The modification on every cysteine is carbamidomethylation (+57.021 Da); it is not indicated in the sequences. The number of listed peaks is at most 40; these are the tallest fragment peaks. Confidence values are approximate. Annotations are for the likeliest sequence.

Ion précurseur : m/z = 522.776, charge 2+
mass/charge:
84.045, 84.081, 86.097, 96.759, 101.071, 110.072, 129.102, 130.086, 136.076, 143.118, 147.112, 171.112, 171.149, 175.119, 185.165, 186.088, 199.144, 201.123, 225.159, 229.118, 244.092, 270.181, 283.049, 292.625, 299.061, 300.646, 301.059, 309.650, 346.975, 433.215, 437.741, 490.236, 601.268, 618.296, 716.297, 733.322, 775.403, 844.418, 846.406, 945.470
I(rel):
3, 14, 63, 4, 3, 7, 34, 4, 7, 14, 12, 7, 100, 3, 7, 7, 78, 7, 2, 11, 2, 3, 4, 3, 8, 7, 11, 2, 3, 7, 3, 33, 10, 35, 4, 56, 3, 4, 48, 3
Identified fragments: y1+ +R 175.119 | y4+ +GNS 433.215 | y5+ +G 490.236 | y6+ +Q 618.296 | y6++ 309.650 | y7+ +D 733.322 | y8+ +I 846.406 | y9+ +V 945.470 | b2+ +VV 199.144 | y6-NH3+ 601.268 | y6-H2O++ 300.646 | y7-NH3+ 716.297 | a2+ 171.149 | int. QG 186.088 | int. ID-CO 201.123 | int. ID 229.118 | int. DQ 244.092 | imm. Q-NH3 84.045 | imm. L/I 86.097 | imm. Q 101.071
Rank 1: VVIDQGGNSR [almost certain, 99%]
Elemental formula: C42H73N15O16
Theoretical neutral mass: 1043.5360 Da
Protein: tRNA selenocysteine-associated protein 1 (TRIADDRAFT_57967, B3S287)
Observed mass: 1043.537 Da

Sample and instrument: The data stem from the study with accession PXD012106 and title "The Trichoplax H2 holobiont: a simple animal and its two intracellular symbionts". This sample is of Trichoplax sp. H2 origin. Recorded for this sample: material: whole animals. Digestion was done with trypsin. How were the spectra acquired? On Q Exactive, using HCD.